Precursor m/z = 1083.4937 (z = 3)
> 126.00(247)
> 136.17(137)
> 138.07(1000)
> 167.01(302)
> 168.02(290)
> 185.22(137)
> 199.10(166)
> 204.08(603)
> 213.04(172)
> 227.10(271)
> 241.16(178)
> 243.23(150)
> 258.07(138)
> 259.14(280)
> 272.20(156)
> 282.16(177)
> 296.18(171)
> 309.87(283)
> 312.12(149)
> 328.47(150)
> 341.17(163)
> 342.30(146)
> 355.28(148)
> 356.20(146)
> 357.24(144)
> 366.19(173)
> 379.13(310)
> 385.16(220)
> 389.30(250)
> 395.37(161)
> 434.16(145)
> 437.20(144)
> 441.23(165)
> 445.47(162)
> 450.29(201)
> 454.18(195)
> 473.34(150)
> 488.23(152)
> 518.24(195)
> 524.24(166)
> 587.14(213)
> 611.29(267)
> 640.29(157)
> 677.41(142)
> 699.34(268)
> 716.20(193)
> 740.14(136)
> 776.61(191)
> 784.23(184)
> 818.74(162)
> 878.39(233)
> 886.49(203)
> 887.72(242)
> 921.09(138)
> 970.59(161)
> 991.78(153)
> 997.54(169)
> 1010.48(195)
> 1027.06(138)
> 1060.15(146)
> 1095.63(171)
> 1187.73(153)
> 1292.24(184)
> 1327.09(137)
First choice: none found
Precursor neutral mass: 3247.459 Da

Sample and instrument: Sample origin: Mus musculus. Data were collected on Orbitrap Fusion Lumos. Fragment masses are of low resolution, good to about 0.5 m/z.